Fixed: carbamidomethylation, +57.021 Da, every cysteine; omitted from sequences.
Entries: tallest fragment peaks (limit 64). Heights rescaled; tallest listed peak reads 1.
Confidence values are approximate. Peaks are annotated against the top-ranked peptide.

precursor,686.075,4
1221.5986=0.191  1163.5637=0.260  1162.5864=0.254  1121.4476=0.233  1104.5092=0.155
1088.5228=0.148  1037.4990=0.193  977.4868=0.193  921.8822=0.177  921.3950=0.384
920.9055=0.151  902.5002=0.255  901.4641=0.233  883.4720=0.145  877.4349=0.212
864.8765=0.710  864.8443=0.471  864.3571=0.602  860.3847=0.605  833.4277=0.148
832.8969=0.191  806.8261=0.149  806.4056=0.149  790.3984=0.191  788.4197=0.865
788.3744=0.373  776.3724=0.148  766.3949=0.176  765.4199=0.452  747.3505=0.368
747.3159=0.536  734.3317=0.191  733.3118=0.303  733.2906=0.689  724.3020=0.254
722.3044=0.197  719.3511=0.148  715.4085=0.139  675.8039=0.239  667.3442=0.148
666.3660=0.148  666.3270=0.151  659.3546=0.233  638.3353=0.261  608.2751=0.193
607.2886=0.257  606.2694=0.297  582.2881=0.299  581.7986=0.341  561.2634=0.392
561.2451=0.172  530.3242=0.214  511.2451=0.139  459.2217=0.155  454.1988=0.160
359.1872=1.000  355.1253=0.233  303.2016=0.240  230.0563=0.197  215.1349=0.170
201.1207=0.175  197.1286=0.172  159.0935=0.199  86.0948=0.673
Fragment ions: 86.0948 -> Imm-L/I | 303.2016 -> y3+ | 530.3242 -> y5+ | 607.2886 -> b5+ | 675.8039 -> b11++ | 722.3044 -> b6+ | 724.3020 -> b12-H2O++ | 733.3118 -> b12++ | 788.4197 -> y7+ | 860.3847 -> b7-H2O+ | 864.3571 -> b14++ | 883.4720 -> y8-H2O+ | 920.9055 -> b15++
Best hit: RTSFDDRLEDDDFDLIEENLGVK, very likely, 90%
PTMs: none
Formula: C117H181N31O45
Matched intensity: 26%
Bonds covered: 9 of 22
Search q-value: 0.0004
Precursor neutral mass: 2740.271 Da
Order not fixed by the main ion series: R1-D5, R7-D11, F13-D14, N19-L20, G21-K23

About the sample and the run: The sample was prepared from Homo sapiens. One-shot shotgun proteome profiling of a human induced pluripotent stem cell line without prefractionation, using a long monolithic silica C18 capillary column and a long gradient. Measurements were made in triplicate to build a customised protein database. Experimental condition: strain: 201B7 induced pluripotent stem cell line (passage 32); material: cell lysate tryptic digest. For digestion, trypsin was used. The mass spectrometer was TripleTOF 5600.